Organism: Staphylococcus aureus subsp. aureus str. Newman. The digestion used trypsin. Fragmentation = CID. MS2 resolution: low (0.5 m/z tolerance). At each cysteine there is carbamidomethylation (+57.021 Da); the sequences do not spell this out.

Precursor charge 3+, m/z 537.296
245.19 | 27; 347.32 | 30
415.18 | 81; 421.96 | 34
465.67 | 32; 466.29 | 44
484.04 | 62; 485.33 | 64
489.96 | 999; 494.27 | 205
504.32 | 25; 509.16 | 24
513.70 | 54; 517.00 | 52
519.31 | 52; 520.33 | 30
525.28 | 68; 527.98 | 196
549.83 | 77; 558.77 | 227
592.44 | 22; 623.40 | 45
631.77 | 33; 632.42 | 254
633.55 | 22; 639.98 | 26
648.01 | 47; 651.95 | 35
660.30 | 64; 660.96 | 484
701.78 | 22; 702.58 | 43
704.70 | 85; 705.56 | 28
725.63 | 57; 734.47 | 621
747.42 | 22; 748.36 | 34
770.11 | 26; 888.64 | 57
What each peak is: [(415.18, "y7^2"), (558.77, "y10^2 +EGT"), (632.42, "y11^2 +F"), (660.96, "y12^2 +G"), (734.47, "y13^2 +F"), (489.96, "y13^3"), (770.11, "y14^2 +A"), (347.32, "b4"), (704.70, "b14-H2O^2"), (494.27, "b5 or y9^2")]
Candidate: AAFGFEGTPIHIIAR(+10.01)
Posterior probability: 0.99
Calculated mass: 1608.8652 Da; Backbone bonds with an ion: 6 of 14